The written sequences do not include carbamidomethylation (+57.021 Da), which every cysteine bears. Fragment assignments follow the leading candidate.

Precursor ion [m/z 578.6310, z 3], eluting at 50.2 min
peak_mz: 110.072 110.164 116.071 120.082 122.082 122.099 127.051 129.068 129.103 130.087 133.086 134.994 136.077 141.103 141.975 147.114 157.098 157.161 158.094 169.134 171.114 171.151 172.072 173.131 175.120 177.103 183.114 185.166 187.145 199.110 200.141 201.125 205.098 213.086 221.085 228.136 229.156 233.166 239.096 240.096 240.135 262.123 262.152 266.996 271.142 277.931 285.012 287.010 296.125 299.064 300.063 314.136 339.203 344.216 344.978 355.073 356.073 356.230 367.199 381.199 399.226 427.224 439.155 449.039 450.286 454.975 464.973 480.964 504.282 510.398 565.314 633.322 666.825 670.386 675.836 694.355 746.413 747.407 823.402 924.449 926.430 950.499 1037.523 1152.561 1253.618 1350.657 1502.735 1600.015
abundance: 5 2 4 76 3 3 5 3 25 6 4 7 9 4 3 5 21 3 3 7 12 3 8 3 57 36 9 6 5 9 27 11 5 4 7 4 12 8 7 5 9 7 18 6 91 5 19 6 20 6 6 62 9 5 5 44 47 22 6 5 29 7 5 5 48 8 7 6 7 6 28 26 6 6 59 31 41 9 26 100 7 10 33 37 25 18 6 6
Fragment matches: 120.082: immonium F, 129.103: a2, 157.098: b2, 158.094: y1-NH3, 171.114: int PT-CO, 172.072: int GN, 175.120: y1, 199.110: int PT, 200.141: int NL-CO, 228.136: int NL, 271.142: b3, 296.125: int PTD-H2O, 314.136: int PTD, 367.199: b4-NH3, 427.224: int LPTD, 450.286: y3, 565.314: y4, 666.825: y11-H2O^2, 675.836: y11^2, 694.355: y5, 823.402: y6, 924.449: y7, 1152.561: y9, 1253.618: y10, 1350.657: y11
Best candidate: VGNLPTDITEEDFKR
Confidence in the match: 99%
Modifications: none
Precursor mass error: +4.6 ppm
Bond coverage: 11 of 14
From protein: Paraspeckle component 1 (PSPC1, Q8WXF1)
Residues the ladder does not order: V1-G2, D7-I8, F13-K14

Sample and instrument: Taxonomy: Homo sapiens. The fragmentation method was HCD.